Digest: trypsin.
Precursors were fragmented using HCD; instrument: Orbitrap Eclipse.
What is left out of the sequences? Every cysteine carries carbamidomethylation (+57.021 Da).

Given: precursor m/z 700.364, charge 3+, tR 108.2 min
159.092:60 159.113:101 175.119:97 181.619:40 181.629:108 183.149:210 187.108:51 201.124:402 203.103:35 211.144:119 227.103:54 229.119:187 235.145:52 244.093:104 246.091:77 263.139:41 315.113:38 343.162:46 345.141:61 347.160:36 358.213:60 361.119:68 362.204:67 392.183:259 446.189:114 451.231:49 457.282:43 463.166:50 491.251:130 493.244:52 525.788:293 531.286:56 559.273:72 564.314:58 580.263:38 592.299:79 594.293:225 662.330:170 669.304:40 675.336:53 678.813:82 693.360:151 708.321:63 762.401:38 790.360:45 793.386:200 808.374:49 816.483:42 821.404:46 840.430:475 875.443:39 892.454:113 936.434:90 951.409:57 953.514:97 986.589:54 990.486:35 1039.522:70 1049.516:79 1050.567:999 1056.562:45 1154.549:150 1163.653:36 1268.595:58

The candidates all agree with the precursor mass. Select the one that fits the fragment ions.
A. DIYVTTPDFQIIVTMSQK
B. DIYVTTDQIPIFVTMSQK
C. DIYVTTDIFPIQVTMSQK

Answer: B

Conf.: secure
Annotation: [(183.149, "IP-CO internal"), (201.124, "a(2)+"), (203.103, "TT internal"), (211.144, "IP internal"), (229.119, "b(2)+"), (235.145, "YV-CO internal"), (244.093, "DQ internal"), (263.139, "YV internal"), (345.141, "TDQ internal"), (358.213, "PIF internal"), (362.204, "y(3)+"), (392.183, "b(3)+"), (446.189, "TTDQ internal"), (457.282, "PIFV internal"), (491.251, "b(4)+"), (493.244, "y(4)+"), (525.788, "y(9)++"), (592.299, "b(5)+"), (594.293, "y(5)+"), (675.336, "b(6)-H2O+"), (693.360, "y(6)+"), (790.360, "b(7)-H2O+"), (808.374, "b(7)+"), (840.430, "y(7)+"), (936.434, "b(8)+"), (953.514, "y(8)+"), (1049.516, "b(9)+"), (1050.567, "y(9)+"), (1163.653, "y(10)+")]